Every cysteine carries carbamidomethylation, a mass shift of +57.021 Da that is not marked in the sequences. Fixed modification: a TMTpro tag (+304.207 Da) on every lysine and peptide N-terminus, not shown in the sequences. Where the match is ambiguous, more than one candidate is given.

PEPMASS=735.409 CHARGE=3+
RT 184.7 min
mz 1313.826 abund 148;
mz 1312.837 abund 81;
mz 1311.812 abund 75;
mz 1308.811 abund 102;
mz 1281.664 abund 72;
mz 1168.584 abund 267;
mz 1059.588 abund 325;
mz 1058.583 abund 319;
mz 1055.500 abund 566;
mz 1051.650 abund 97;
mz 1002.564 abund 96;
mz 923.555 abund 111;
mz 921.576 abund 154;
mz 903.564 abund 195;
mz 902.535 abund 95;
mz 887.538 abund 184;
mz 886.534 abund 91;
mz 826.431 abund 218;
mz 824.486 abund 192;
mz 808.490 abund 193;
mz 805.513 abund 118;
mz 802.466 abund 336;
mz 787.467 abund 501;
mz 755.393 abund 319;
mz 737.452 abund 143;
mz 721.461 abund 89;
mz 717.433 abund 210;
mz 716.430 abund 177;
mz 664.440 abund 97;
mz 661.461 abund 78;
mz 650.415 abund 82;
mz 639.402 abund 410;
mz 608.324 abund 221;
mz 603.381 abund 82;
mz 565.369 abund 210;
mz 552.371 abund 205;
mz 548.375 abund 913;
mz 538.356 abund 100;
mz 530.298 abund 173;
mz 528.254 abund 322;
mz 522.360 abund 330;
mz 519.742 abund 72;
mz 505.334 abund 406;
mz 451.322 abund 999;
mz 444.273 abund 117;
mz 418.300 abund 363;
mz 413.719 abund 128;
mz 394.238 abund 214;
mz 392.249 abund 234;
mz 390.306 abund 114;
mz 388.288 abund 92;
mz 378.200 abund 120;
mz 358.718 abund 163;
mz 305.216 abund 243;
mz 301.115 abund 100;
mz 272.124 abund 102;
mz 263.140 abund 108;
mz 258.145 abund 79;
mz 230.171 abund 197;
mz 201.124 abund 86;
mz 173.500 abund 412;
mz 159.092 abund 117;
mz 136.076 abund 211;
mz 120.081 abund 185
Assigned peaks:
y(1)	451.322
b(5)	716.430
b(6)	787.467
b(9)	1058.583
intact tag	305.216
b(9) 13C	1059.588
Candidates, best first:
  GSVPAAAAESPSMHRK | 90%
Formula: C82[13C]14H160N24[15N]4O28S | Source protein: Protein piccolo (Pclo, Q9QYX7) | Position in protein: 66-81 | Neutral mass: 2203.205 Da
Apparently also in the isolation window: LFVGSIPK (2+, m/z 734.97): y(2) 548.375, b(2) 565.369, y(3) 661.461, b(3) 664.440, b(4) 721.461, y(5) 805.513, b(5) 808.490, b(6) 921.576, y(7) 1051.650

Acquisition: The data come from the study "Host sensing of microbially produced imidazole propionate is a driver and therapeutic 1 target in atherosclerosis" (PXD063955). Organism: Mus musculus. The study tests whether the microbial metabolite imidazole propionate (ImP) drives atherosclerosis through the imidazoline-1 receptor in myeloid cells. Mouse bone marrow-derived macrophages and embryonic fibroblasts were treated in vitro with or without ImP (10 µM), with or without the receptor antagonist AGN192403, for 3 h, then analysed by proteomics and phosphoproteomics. Digest: trypsin. MS instrument: Orbitrap Fusion | fragmentation: HCD.